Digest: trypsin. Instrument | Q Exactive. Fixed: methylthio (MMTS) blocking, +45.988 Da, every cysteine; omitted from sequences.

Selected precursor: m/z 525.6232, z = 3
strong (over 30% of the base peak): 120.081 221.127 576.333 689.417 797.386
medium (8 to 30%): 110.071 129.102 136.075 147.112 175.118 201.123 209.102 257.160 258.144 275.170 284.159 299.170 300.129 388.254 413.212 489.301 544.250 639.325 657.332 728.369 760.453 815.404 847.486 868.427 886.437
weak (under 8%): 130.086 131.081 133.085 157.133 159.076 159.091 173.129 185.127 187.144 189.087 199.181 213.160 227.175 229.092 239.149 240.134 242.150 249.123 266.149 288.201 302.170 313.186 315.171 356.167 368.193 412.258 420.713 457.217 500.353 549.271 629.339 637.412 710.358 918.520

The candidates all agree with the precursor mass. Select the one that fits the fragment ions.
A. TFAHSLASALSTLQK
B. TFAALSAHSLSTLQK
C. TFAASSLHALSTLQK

Answer: A
For the b and y ions, the match counts are 16 for A, 8 for B and 10 for C.

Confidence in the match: very strong, 99%
Ions assigned:
H immonium	110.071
F immonium	120.081
y1-H2O+	129.102
y1-NH3+	130.086
int(AS-CO)	131.081
y1+	147.112
int(LA-CO)	157.133
int(AS)	159.076
int(SL-CO)	173.129
int(LA)	185.127
int(ST)	189.087
int(SL)	201.123
int(AH)	209.102
a2+	221.127
int(LQ)	242.150
b2+	249.123
y2-H2O+	257.160
y2-NH3+	258.144
y2+	275.170
int(LST-H2O)	284.159
int(LST)	302.170
int(FAH)	356.167
y3+	388.254
b4+	457.217
y4+	489.301
b5+	544.250
y5+	576.333
a6+	629.339
b6-H2O+	639.325
b6+	657.332
y6+	689.417
b7-H2O+	710.358
b7+	728.369
y7+	760.453
b8-H2O+	797.386
b8+	815.404
y8+	847.486
b9-H2O+	868.427
b9+	886.437
y9+	918.520